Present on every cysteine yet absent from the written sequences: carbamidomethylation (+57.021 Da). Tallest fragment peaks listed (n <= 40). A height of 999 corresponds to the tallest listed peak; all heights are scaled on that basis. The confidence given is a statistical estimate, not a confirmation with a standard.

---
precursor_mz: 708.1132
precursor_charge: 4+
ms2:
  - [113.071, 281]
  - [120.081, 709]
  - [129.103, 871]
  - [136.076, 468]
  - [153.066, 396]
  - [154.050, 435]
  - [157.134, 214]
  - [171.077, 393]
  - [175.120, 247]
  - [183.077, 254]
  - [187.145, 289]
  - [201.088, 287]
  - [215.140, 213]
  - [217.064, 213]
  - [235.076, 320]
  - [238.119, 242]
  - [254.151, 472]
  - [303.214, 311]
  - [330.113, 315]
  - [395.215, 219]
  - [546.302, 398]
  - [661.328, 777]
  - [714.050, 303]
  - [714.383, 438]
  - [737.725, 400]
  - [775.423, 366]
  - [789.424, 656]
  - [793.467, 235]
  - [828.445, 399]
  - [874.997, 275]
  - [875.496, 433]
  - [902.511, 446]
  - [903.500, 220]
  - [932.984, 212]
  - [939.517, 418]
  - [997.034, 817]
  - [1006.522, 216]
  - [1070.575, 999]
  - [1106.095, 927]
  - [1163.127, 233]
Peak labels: y2 (303.214), y4 (546.302), y5 (661.328), y6 (789.424), y6^2+ (395.215), y7 (902.511), y13^2+ (793.467), y14^2+ (874.997), y15^2+ (939.517), y16^2+ (997.034), y17^2+ (1070.575), y17^3+ (714.050), y18^2+ (1106.095), y18^3+ (737.725), y19^3+ (775.423), b2 (201.088), y1-H2O (129.103), b2-H2O (183.077), b3-H2O (330.113), TL-CO internal (187.145), TL internal (215.140), SM[Oxidation]-H2O internal (217.064), SM[Oxidation] internal (235.076), immonium F (120.081), immonium Y (136.076), y17^3+ M+1 (714.383), y14^2+ M+1 (875.496)
Candidate: [Acetyl]-ASM[Oxidation]GTLAFDEYGRPFLIIKDQDRK [confident]
PTMs: acetylation on the N-terminus and oxidation on M3
Calculated monoisotopic mass: 2828.4167 Da
Explained intensity: 76%
Backbone bonds with an ion: 13 of 23
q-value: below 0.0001
Protein: T-complex protein 1 subunit epsilon (CCT5, P48643)
Protein's organism: Homo sapiens
Precursor neutral mass: 2828.424 Da

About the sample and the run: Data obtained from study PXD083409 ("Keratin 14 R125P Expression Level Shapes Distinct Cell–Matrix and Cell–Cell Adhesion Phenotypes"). Species sampled: Homo sapiens. Sample details: material: integrin adhesion complexes from keratinocytes; time: 72 h culture; extract: DTBP-crosslinked integrin adhesion complex isolation, in-gel trypsin digestion. The proteins were cleaved with trypsin. Data were collected on Q Exactive HF.